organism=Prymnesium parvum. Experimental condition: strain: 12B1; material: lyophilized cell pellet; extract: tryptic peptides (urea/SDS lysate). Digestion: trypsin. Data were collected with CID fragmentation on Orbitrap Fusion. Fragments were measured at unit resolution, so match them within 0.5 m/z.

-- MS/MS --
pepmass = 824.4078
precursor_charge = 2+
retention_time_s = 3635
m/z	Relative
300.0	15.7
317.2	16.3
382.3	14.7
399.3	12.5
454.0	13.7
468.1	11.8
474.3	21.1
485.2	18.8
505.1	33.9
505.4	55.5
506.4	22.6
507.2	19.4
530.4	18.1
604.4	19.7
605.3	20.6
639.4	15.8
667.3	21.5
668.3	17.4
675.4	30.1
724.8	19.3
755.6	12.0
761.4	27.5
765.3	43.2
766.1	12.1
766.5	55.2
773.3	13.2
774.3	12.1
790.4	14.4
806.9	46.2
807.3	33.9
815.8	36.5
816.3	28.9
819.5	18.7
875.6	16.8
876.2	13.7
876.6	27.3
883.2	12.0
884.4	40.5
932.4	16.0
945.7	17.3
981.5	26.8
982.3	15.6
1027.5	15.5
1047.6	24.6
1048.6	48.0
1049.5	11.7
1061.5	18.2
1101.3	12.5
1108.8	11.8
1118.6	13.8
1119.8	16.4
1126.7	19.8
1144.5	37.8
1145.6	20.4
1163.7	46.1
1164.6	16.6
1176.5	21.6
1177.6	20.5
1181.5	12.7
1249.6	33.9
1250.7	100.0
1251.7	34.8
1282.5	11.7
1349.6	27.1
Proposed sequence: EAVVSDGDGTIVSTAAR (99%)
Modifications: none; Calculated monoisotopic mass: 1646.8111 Da; Explained intensity: 17%; Backbone bonds with an ion: 7 of 16; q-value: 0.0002; Measured neutral mass: 1646.801 Da; Order not fixed by the main ion series: E1-V3, S5-D6, G7-D8, G9-I11, S13-T14, A15-R17
Ion assignments: [(317.2, "y3"), (505.4, "y5"), (604.4, "y6"), (875.6, "y9"), (1047.6, "y11"), (1249.6, "y13"), (300.0, "b3"), (399.3, "b4"), (773.3, "b8"), (815.8, "precursor-H2O(2+)"), (506.4, "y5 isotope")]